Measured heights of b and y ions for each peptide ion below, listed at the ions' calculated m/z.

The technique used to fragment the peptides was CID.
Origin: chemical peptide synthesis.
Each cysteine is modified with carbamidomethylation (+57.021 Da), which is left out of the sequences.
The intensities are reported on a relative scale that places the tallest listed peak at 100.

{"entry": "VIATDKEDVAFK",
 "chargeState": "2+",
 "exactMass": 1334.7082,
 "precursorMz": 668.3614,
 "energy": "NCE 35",
 "mass": [213.16,284.20,294.18,365.22,385.24,418.73,464.29,476.24,500.27,526.77,562.29,579.31,595.31,618.83,628.37,708.36,757.41,836.45,872.44,951.48,971.50,1042.54,1052.53,1123.56,1189.61],
 "relInt": [6,4,9,7,2,3,31,3,5,19,100,7,2,30,3,12,5,23,33,17,8,13,20,49,11],
 "assignment": ["b2","b3","y2","y3","b4","y7++","y4","y8++","b5","y9++","y10++","y5","b11++","y11++","b6","y6","b7","y7","b8","y8","b9","b10","y9","y10","b11"]}

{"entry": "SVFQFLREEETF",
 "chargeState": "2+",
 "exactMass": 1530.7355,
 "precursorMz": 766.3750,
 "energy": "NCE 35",
 "mass": [267.13,334.18,396.18,462.23,525.22,568.79,599.79,609.30,633.31,654.26,673.32,683.84,722.39,810.36,878.49,923.45,1007.53,1070.52,1136.57,1198.57,1265.62,1345.64,1366.66],
 "relInt": [19,1,5,1,6,5,1,9,30,7,26,100,12,19,15,7,9,8,33,2,63,2,6],
 "assignment": ["y2","b3","y3","b4","y4","b9++","y9++","b5","b10++","y5","y10++","b11++","b6","y6","b7","y7","b8","y8","b9","y9","b10","y10","b11"]}

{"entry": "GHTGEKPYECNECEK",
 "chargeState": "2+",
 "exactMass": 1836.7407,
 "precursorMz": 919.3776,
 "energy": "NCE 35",
 "mass": [296.14,353.16,436.19,482.20,565.23,566.21,610.29,678.78,679.27,701.79,771.81,781.80,822.34,839.30,846.32,870.41,968.34,999.45,1131.41,1159.48,1228.46,1273.53,1356.56,1402.57,1542.62,1562.60,1643.67,1691.64],
 "relInt": [5,3,8,19,3,1,17,2,6,2,7,3,51,19,17,6,9,14,4,5,100,5,17,12,10,2,6,3],
 "assignment": ["b3","b4","y3","b5","y4","y8++","b6","y10++","y5","b12++","y12++","b13++","y13++","y6","b14++","b8","y7","b9","y8","b10","y9","b11","y10","b12","y12","b13","y13","b14"]}

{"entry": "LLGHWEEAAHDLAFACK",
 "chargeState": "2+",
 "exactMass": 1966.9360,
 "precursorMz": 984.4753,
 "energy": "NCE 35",
 "mass": [307.14,378.18,421.26,468.73,516.75,525.25,572.78,596.29,607.34,616.79,630.29,686.84,709.37,722.35,736.38,774.35,795.89,824.40,831.41,842.88,865.42,871.39,911.42,927.93,936.46,961.46,1007.49,1032.49,1103.53,1144.55,1232.57,1259.58,1361.62,1372.66,1443.70,1547.69,1590.77,1661.81,1684.75,1741.78],
 "relInt": [12,18,16,2,2,35,2,30,23,1,4,10,64,15,31,25,29,48,36,39,36,100,36,21,35,73,47,48,59,33,55,73,75,45,61,74,59,56,1,2],
 "assignment": ["y2","y3","b4","b8++","y9++","y4","b10++","y5","b5","y11++","b11++","b12++","y6","b13++","b6","y13++","b14++","y7","b15++","y14++","b7","y15++","b16++","y16++","b8","y8","b9","y9","y10","b10","y11","b11","y12","b12","b13","y13","b14","b15","y14","y15"]}

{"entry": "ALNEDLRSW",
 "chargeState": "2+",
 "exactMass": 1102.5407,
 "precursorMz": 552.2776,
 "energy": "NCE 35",
 "mass": [185.13,205.10,292.13,299.17,428.21,448.23,450.23,460.22,516.76,543.24,561.31,656.33,676.34,805.38,812.43,899.46,919.43],
 "relInt": [17,15,43,11,15,49,2,100,17,40,31,15,71,37,54,28,99],
 "assignment": ["b2","y1","y2","b3","b4","y3","b8++","y7++","y8++","b5","y4","b6","y5","y6","b7","b8","y7"]}

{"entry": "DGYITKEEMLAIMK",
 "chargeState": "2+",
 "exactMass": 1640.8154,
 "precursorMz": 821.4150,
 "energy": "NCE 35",
 "mass": [278.15,336.12,391.24,449.20,462.27,468.72,482.75,534.24,546.79,550.25,575.36,590.78,597.32,626.30,653.86,678.35,682.84,706.40,735.39,748.36,763.90,807.39,835.44,936.43,964.48,1067.47,1092.58,1180.56,1193.63,1251.59,1306.71,1364.68,1495.72],
 "relInt": [11,15,6,5,11,1,2,2,6,6,7,3,10,7,13,6,5,12,12,5,100,13,10,6,41,8,24,8,46,16,7,15,8],
 "assignment": ["y2","b3","y3","b4","y4","b8++","y8++","b9++","y9++","b5","y5","b10++","y10++","b11++","y11++","b6","b12++","y6","y12++","b13++","y13++","b7","y7","b8","y8","b9","y9","b10","y10","b11","y11","b12","b13"]}

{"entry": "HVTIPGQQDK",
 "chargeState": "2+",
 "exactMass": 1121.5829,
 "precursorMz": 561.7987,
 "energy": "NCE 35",
 "mass": [237.13,262.14,338.18,451.27,575.28,672.33,733.40,785.42,861.46,886.46,976.48,985.53],
 "relInt": [38,1,5,9,2,63,1,11,2,100,4,12],
 "assignment": ["b2","y2","b3","b4","y5","y6","b7","y7","b8","y8","b9","y9"]}

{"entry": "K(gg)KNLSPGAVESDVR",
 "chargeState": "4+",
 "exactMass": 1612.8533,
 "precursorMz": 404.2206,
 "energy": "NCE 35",
 "mass": [175.12,195.11,200.13,229.14,238.63,243.15,261.49,274.19,299.69,303.15,304.18,337.20,343.20,352.68,371.24,380.21,388.20,389.21,391.73,409.22,420.24,447.57,455.76,457.91,465.24,476.25,480.59,485.28,505.29,508.75,565.30,569.81,598.37,605.29,613.33,622.32,670.84,685.40,686.36,704.36],
 "relInt": [21,2,1,4,11,1,3,16,7,16,29,31,100,11,8,56,17,22,17,2,4,8,93,2,39,56,2,6,87,4,2,19,5,28,2,2,1,6,2,1],
 "assignment": ["y1","y3++","b4+++","b5+++","y4++","b3++","b6+++","y2","b4++","y5++","b8+++","b9+++","b5++","y6++","b2","b10+++","y7++","y3","b6++","b11+++","b7++","b12+++","b8++","y13+++","y9++","y4","b13+++","b3","b9++","y10++","y11++","b10++","b4","y5","b11++","y12++","b12++","b5","y13++","y6"]}